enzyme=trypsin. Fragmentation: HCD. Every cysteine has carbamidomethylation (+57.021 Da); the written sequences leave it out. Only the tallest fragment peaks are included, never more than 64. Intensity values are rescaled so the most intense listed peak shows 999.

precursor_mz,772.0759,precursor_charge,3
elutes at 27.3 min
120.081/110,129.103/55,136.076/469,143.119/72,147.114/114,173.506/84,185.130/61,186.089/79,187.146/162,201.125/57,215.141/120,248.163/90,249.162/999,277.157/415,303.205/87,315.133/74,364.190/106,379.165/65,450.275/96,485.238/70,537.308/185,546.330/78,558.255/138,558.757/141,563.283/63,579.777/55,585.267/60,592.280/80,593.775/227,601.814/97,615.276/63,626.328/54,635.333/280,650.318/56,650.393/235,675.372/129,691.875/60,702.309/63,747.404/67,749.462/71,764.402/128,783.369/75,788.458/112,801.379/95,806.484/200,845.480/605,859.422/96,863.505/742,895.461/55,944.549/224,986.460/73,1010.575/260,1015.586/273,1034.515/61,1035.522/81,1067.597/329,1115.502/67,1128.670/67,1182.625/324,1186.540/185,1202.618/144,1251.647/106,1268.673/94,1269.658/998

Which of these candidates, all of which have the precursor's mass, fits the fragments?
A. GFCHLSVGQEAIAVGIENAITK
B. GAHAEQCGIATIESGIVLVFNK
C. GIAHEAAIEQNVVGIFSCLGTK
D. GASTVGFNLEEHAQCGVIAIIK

A - GFCHLSVGQEAIAVGIENAITK.

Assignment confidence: high, 99%
Ion assignments:
  120.081 imm F
  129.103 y1-H2O
  147.114 y1
  248.163 y2
  315.133 int GQE
  546.330 y5
  558.255 b10(2+)
  558.757 b10(2+) iso1
  593.775 b11(2+)
  615.276 b5
  650.318 b12(2+)
  675.372 y6
  702.309 b6
  783.369 b7-H2O
  788.458 y7
  801.379 b7
  845.480 y8
  944.549 y9
  986.460 b9
  1015.586 y10
  1115.502 b10
  1128.670 y11
  1186.540 b11